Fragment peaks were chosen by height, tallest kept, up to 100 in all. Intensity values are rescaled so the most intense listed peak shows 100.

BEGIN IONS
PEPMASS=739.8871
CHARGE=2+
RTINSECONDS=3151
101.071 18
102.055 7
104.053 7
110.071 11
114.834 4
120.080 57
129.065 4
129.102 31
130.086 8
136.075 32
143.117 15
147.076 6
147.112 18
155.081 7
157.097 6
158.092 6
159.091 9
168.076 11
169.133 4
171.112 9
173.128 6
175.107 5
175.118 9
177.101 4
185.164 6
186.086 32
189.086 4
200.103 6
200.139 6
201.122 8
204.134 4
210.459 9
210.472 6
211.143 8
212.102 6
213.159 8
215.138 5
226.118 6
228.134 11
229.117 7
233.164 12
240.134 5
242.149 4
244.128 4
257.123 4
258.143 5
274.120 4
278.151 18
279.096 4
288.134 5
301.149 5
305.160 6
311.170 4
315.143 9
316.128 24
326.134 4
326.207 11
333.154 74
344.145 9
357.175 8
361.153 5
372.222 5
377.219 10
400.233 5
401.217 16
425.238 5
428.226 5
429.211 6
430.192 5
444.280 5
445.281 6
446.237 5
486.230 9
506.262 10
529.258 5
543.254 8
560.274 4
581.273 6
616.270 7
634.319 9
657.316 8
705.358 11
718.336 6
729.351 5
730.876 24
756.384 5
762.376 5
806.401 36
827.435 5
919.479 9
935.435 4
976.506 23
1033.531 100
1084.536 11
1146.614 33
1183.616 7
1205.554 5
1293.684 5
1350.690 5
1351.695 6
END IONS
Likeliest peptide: QGFIGGITAQEVMK (very high, 99%)
Calculated monoisotopic mass: 1477.7599 Da
Precursor mass error: -0.2 ppm
Share of listed intensity explained: 68%
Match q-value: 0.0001
Residues whose order the peaks leave open: none
Marked peaks: {"y10": 1033.531, "b3": 333.154, "imm. F": 120.080, "y7": 806.401, "y11": 1146.614, "b2": 186.086, "y1-H2O": 129.102, "parent-H2O 2+": 730.876, "b3-NH3": 316.128, "y9": 976.506, "a1": 101.071, "y2": 278.151, "y1": 147.112, "internal IG-CO": 143.117, "b11-H2O": 1084.536, "internal IGG": 228.134, "b2-H2O": 168.076, "y6": 705.358, "y3": 377.219, "y4": 506.262, "y8": 919.479, "y5": 634.319, "b5-NH3": 486.230, "b3-H2O": 315.143, "internal IG": 171.112, "internal EV-CO": 201.122, "b6-NH3": 543.254, "y1-NH3": 130.086, "internal QEV": 357.175, "b12-H2O": 1183.616, "imm. E": 102.055, "imm. M": 104.053, "internal EV": 229.117, "b4-NH3": 429.211, "internal AQ": 200.103, "a2": 158.092, "y13 isotope": 1351.695, "a3": 305.160, "internal IT": 215.138, "b4-H2O": 428.226, "internal TAQ": 301.149, "y13": 1350.690, "b9-H2O": 827.435, "internal TAQE": 430.192, "y12": 1293.684, "b4": 446.237, "b6": 560.274}

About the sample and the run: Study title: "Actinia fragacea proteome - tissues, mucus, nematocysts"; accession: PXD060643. Origin (species): Actinia fragacea. Experimental condition: extract: SDT buffer protein extract, trypsin digest. Protease: trypsin. Instrument and fragmentation method: Q Exactive HF, HCD.